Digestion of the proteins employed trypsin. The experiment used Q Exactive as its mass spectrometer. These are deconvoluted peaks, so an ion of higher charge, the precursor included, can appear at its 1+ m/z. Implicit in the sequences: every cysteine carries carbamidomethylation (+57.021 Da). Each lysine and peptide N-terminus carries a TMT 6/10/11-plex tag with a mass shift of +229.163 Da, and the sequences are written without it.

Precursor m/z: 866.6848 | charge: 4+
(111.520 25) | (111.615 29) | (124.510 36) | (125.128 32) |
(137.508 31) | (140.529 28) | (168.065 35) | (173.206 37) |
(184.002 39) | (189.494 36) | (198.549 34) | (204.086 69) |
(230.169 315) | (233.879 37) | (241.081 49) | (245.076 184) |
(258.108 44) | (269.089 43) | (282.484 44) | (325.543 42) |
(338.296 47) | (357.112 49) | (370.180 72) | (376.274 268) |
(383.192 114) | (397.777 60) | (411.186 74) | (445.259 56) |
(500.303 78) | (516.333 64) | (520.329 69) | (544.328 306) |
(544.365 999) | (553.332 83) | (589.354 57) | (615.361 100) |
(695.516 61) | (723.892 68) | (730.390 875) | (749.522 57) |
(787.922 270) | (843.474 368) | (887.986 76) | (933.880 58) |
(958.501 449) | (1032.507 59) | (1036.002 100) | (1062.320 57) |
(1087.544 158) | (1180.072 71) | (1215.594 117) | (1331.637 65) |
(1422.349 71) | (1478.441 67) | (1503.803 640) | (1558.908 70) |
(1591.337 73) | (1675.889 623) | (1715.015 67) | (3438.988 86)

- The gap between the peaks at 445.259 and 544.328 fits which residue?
  The spacing of 99.069 matches valine (V), whose residue mass is 99.068.

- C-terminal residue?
  Lysine, written K.

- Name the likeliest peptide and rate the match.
  1. GGTVADLDEQDEETVTAGGKEDEDPAK [near certain, 99%]

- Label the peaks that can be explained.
  whole tag 230.17; internal DE 245.08; internal EQ 258.11; y1 376.27; b3 445.26; a4 516.33; b4 544.33; y3 544.37; b5 615.36; y9²⁺ 723.89; b6 730.39; y11²⁺ 787.92; b7 843.47; y13²⁺ 887.99; b8 958.50; y7 1032.51; b9 1087.54; y18-H2O²⁺ 1180.07; b10 1215.59; y10 1503.80; y12 1675.89

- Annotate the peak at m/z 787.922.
  Assignment for m/z 787.922: y11²⁺, i.e. the last 11 residues (AGGKEDEDPAK), charge 2+.